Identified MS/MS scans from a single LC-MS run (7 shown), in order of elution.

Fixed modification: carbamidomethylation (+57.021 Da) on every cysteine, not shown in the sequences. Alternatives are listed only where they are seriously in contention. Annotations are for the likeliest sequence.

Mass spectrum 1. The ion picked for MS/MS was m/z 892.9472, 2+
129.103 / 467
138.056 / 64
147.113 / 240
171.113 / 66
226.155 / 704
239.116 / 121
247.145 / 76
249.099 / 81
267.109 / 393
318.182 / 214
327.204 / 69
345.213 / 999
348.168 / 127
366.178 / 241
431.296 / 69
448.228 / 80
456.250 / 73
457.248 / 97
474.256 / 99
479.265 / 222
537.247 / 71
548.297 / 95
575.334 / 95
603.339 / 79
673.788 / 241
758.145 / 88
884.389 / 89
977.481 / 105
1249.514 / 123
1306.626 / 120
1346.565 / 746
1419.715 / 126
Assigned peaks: [(129.103, "y1-H2O"), (147.113, "y1"), (239.116, "a2"), (249.099, "b2-H2O"), (267.109, "b2"), (348.168, "b3-H2O"), (366.178, "b3"), (431.296, "y4"), (479.265, "b4"), (603.339, "y6"), (977.481, "y9"), (1306.626, "y12"), (1419.715, "y13")]
Peptide candidates:
1. HEVILTDDCVGDGVKK | 90%
Modified residues: only the fixed ones | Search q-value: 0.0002 | Species: Myxococcus xanthus

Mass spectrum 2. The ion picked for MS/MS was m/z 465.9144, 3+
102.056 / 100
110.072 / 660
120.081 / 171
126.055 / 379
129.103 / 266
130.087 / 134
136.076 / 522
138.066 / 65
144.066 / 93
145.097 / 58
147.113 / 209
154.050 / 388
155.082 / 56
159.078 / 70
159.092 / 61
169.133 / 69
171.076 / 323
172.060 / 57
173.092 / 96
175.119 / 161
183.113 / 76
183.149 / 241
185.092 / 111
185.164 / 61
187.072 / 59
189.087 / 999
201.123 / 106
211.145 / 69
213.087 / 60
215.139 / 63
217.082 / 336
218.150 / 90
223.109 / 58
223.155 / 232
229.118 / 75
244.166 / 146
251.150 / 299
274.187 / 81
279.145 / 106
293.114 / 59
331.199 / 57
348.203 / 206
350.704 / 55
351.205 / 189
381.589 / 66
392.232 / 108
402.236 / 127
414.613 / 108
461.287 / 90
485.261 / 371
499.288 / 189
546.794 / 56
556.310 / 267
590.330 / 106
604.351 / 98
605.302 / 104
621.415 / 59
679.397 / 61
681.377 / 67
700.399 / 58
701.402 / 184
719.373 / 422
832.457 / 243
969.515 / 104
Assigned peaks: [(102.056, "imm. E"), (110.072, "imm. H"), (129.103, "y1-H2O"), (130.087, "y1-NH3"), (136.076, "imm. Y"), (147.113, "y1"), (155.082, "internal GP"), (159.078, "internal SA"), (183.149, "internal PI-CO"), (185.092, "internal PS"), (189.087, "a2"), (201.123, "y2-NH3"), (211.145, "internal PI"), (217.082, "b2"), (218.150, "y2"), (223.155, "internal IH-CO"), (251.150, "internal IH"), (348.203, "internal PIH"), (402.236, "y4"), (461.287, "internal PIHL"), (485.261, "y9²⁺"), (499.288, "y5"), (556.310, "y6"), (590.330, "y11²⁺"), (681.377, "internal PIHLYG"), (719.373, "y7"), (832.457, "y8"), (969.515, "y9")]
Peptide candidates:
1. SEPIHLYGPPSAK | 99%
Modified residues: none | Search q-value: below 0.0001 | Species: Myxococcus xanthus

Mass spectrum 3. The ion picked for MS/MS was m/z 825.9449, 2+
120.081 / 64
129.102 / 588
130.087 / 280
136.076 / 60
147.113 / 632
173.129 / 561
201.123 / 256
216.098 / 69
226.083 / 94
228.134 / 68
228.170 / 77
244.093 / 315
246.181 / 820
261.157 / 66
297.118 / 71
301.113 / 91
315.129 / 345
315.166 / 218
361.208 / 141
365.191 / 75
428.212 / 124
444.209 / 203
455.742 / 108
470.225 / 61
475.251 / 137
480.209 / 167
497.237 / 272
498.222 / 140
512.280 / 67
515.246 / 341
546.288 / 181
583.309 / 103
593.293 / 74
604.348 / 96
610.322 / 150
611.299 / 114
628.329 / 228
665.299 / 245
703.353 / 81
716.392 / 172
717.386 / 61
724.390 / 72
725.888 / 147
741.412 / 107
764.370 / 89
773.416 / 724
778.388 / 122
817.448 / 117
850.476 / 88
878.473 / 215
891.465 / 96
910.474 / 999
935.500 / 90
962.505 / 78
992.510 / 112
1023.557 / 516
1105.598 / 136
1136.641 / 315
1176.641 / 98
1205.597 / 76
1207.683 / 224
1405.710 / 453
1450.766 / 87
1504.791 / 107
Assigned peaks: [(129.102, "y1-H2O"), (130.087, "y1-NH3"), (147.113, "y1"), (173.129, "a2"), (201.123, "b2"), (216.098, "internal NE-CO"), (226.083, "internal NE-H2O"), (228.134, "internal LN"), (228.170, "y2-H2O"), (244.093, "internal NE"), (246.181, "y2"), (297.118, "internal NEA-H2O"), (301.113, "internal AND"), (315.129, "internal NEA"), (315.166, "b3"), (361.208, "y3"), (365.191, "internal LHGG"), (428.212, "internal LNEA"), (444.209, "b4"), (455.742, "y9²⁺"), (475.251, "y4"), (497.237, "b5-H2O"), (498.222, "b5-NH3"), (512.280, "y10²⁺"), (515.246, "b5"), (546.288, "y5"), (604.348, "y12²⁺"), (610.322, "b6-H2O"), (611.299, "b6-NH3"), (628.329, "b6"), (703.353, "b14²⁺"), (716.392, "y7"), (724.390, "b7-NH3"), (725.888, "y14²⁺"), (741.412, "b7"), (773.416, "y8"), (850.476, "a8"), (878.473, "b8"), (910.474, "y9"), (935.500, "b9"), (992.510, "b10"), (1023.557, "y10"), (1105.598, "b11"), (1136.641, "y11"), (1176.641, "b12"), (1207.683, "y12"), (1405.710, "b14"), (1450.766, "y14"), (1504.791, "b15")]
Peptide candidates:
1. SLNEALLHGGIANDVK | 99%
Modified residues: none | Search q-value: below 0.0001 | Species: Myxococcus xanthus

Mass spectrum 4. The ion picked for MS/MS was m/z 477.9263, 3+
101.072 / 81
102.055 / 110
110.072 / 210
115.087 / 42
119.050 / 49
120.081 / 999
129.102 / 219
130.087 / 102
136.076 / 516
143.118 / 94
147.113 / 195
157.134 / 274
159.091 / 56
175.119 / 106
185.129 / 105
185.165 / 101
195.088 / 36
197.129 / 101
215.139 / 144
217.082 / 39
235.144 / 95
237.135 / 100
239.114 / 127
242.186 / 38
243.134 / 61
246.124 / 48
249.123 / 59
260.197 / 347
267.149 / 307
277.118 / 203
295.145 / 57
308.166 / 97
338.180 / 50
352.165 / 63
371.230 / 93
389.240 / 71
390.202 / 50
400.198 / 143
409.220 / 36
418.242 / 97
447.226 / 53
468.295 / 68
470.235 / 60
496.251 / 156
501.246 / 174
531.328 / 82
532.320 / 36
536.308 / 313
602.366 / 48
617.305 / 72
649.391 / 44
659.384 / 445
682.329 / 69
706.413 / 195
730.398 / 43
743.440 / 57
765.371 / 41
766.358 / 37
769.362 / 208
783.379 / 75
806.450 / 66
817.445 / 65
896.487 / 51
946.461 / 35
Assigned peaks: [(101.072, "imm. Q"), (102.055, "imm. E"), (110.072, "imm. H"), (120.081, "imm. F"), (129.102, "y1-H2O"), (130.087, "y1-NH3"), (136.076, "imm. Y"), (147.113, "y1"), (215.139, "internal EL-CO"), (235.144, "a2"), (237.135, "internal VH"), (239.114, "internal HT"), (242.186, "y2-H2O"), (243.134, "internal EL"), (249.123, "internal FE-CO"), (260.197, "y2"), (277.118, "internal FE"), (338.180, "internal VHT"), (371.230, "y3-H2O"), (389.240, "y3"), (390.202, "internal IFE"), (400.198, "b3"), (447.226, "internal GIFE"), (501.246, "b4"), (536.308, "y4"), (649.391, "y5"), (706.413, "y6"), (765.371, "b7-H2O"), (766.358, "b7-NH3"), (783.379, "b7"), (817.445, "y7-NH3")]
Peptide candidates:
1. YVHTPQGIFELK | 99%
Modified residues: none | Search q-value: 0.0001 | Species: Myxococcus xanthus

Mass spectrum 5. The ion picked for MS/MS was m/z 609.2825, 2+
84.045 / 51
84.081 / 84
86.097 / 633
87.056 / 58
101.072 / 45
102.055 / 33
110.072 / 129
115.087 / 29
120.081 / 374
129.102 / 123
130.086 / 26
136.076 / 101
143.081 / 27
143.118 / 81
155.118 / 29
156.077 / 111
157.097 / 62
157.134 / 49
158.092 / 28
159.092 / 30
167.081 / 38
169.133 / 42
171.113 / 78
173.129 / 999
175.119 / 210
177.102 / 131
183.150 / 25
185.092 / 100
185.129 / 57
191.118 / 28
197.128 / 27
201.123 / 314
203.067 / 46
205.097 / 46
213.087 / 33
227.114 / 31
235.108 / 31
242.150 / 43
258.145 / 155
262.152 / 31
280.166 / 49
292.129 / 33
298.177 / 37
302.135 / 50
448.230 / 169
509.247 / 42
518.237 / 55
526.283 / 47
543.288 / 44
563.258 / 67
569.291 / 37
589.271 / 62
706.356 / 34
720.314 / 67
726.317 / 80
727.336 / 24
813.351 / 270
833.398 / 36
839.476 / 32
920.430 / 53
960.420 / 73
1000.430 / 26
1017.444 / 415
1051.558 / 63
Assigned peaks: [(86.097, "imm. L/I"), (120.081, "imm. F"), (136.076, "imm. Y"), (143.118, "internal LG-CO"), (158.092, "y1-NH3"), (159.092, "imm. W"), (171.113, "internal LG"), (173.129, "a2"), (175.119, "y1"), (177.102, "internal GF-CO"), (201.123, "b2"), (205.097, "internal GF"), (235.108, "internal FS"), (258.145, "b3"), (262.152, "y2"), (292.129, "internal GFS"), (448.230, "y3"), (563.258, "y4"), (726.317, "y5"), (813.351, "y6"), (960.420, "y7"), (1017.444, "y8")]
Peptide candidates:
1. SLGFSYDWSR | 99%
Modified residues: none | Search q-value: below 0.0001 | Species: Myxococcus xanthus

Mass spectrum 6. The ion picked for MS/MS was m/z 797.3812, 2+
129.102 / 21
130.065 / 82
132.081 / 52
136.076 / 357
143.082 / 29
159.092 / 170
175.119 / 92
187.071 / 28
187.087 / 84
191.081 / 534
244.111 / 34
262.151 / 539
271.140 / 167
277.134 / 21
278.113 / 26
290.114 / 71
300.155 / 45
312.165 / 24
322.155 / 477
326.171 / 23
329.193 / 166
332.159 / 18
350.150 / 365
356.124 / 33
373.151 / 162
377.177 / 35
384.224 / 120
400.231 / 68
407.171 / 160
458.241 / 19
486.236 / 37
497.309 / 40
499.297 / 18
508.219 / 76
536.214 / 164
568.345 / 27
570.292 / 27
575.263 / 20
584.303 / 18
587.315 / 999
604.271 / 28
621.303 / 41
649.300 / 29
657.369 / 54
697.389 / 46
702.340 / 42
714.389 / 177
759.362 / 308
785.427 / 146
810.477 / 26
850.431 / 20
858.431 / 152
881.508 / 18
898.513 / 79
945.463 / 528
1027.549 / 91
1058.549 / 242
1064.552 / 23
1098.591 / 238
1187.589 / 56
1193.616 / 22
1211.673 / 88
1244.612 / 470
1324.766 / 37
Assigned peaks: [(136.076, "imm. Y"), (159.092, "imm. W"), (175.119, "y1"), (187.071, "internal GE"), (262.151, "y2"), (300.155, "internal GEI"), (322.155, "a2"), (326.171, "internal DPL"), (350.150, "b2"), (373.151, "internal WGE"), (377.177, "y3"), (407.171, "b3"), (486.236, "internal WGEI"), (508.219, "a4"), (536.214, "b4"), (570.292, "y5-NH3"), (587.315, "y5"), (621.303, "a5"), (649.300, "b5"), (702.340, "y6"), (759.362, "y7"), (858.431, "y8"), (945.463, "y9"), (1058.549, "y10"), (1187.589, "y11"), (1244.612, "y12")]
Peptide candidates:
1. YWGEISVGDPLDSR | 99%
Modified residues: none | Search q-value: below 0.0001 | Species: Myxococcus xanthus

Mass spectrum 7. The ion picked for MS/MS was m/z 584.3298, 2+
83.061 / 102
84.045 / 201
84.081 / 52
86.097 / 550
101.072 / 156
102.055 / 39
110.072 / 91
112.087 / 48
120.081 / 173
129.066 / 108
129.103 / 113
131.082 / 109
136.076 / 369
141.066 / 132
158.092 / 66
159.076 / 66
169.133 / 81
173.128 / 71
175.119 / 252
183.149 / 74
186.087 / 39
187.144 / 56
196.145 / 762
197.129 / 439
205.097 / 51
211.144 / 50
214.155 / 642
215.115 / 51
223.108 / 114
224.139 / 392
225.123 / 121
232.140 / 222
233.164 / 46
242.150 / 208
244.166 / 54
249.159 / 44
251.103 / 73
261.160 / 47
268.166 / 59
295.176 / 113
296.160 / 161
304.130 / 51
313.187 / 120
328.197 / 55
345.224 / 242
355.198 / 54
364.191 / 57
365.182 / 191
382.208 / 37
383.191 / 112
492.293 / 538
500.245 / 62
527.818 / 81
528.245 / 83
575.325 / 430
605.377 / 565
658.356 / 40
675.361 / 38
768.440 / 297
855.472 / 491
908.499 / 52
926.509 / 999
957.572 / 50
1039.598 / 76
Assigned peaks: [(84.045, "imm. Q-NH3"), (86.097, "imm. L/I"), (101.072, "a1"), (112.087, "imm. R-NH3"), (120.081, "imm. F"), (131.082, "internal AS-CO"), (136.076, "imm. Y"), (141.066, "internal AS-H2O"), (158.092, "y1-NH3"), (159.076, "internal AS"), (175.119, "y1"), (214.155, "a2"), (215.115, "y2-NH3"), (223.108, "internal SY-CO"), (224.139, "b2-H2O"), (225.123, "b2-NH3"), (232.140, "y2"), (233.164, "internal LF-CO"), (242.150, "b2"), (251.103, "internal SY"), (261.160, "internal LF"), (295.176, "b3-H2O"), (296.160, "b3-NH3"), (313.187, "b3"), (328.197, "y3-NH3"), (345.224, "y3"), (382.208, "b4-H2O"), (383.191, "b4-NH3"), (492.293, "y4"), (575.325, "precursor-H2O²⁺"), (605.377, "y5"), (658.356, "b6-H2O"), (768.440, "y6"), (855.472, "y7"), (908.499, "y8-H2O"), (926.509, "y8"), (1039.598, "y9")]
Peptide candidates:
1. QLASYLFLGR | 99%
Modified residues: none | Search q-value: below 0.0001 | Species: Myxococcus xanthus

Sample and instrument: The analysed material came from Myxococcus xanthus DK 1622. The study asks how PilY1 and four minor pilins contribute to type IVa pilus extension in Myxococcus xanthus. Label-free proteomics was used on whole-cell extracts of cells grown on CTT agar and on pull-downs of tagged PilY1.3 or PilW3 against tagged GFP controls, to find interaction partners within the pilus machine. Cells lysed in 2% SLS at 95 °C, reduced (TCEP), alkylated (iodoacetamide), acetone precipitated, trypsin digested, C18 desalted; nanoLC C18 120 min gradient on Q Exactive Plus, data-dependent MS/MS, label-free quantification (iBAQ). Experimental condition: strain: DK1622 derivative. Digestion protease: trypsin.